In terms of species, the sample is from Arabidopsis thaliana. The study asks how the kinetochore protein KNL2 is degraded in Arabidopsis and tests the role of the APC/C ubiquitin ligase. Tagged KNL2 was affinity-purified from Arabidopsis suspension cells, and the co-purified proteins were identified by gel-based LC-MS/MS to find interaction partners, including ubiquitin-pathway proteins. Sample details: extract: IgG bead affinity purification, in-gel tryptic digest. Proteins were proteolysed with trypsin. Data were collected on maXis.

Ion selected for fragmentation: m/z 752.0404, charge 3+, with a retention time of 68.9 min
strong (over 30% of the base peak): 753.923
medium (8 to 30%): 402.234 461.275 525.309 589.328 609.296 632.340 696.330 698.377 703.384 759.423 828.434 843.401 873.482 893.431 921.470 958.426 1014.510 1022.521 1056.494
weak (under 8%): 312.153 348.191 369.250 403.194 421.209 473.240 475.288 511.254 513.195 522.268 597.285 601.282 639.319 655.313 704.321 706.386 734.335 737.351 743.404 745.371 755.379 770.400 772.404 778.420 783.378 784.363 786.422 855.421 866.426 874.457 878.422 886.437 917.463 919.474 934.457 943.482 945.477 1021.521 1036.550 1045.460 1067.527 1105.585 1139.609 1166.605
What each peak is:
- y4, 402.234
- y6, 632.340
- y7, 703.384
- b7, 704.321
- y9, 873.482
- y10, 1036.550
- b11-H2O, 1056.494
First choice: AADAFVELADASGYGLAVMPSAK
Assignment confidence: fairly high
PTMs: none
Elemental formula: C100H156N24O33S
Explained intensity: 14%
Cleavages seen: 6 of 22
Measured neutral mass: 2253.099 Da
Residues the ladder does not order: A1-E7, L8-G13, G15-L16, V18-M19, P20-K23